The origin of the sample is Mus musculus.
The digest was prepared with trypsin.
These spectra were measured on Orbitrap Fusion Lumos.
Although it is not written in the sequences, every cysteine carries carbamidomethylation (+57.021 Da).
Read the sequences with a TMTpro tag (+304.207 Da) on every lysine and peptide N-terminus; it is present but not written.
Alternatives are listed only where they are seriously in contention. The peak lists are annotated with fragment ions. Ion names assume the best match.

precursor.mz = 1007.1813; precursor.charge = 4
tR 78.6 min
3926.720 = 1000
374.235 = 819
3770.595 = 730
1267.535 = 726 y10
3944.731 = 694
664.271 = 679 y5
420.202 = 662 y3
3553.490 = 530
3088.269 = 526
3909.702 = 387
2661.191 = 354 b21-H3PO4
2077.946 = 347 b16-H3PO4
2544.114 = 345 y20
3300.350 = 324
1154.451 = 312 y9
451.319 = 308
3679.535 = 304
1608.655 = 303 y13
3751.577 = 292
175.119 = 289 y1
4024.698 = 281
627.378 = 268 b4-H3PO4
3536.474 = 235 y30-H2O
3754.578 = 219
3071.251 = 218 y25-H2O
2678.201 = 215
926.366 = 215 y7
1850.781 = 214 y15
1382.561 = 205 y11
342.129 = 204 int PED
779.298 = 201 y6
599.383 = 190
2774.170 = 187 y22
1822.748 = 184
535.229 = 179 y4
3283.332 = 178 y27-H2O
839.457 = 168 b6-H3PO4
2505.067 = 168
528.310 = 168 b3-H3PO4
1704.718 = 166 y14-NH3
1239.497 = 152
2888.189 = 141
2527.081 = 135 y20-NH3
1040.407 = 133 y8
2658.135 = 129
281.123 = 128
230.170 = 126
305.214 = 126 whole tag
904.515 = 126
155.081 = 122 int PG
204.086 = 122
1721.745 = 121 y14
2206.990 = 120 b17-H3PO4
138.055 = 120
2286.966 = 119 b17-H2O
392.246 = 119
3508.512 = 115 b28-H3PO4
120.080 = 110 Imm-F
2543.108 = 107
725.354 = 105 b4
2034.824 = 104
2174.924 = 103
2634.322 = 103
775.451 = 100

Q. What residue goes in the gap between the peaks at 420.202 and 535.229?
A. The distance between the peaks is 115.027, which fits the residue mass of aspartate (D), 115.027.

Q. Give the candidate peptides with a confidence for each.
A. S[Phospho]PGVPDAEDDDERRHDELPEDINNFDEDMNR (confidence 99%)

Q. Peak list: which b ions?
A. b4.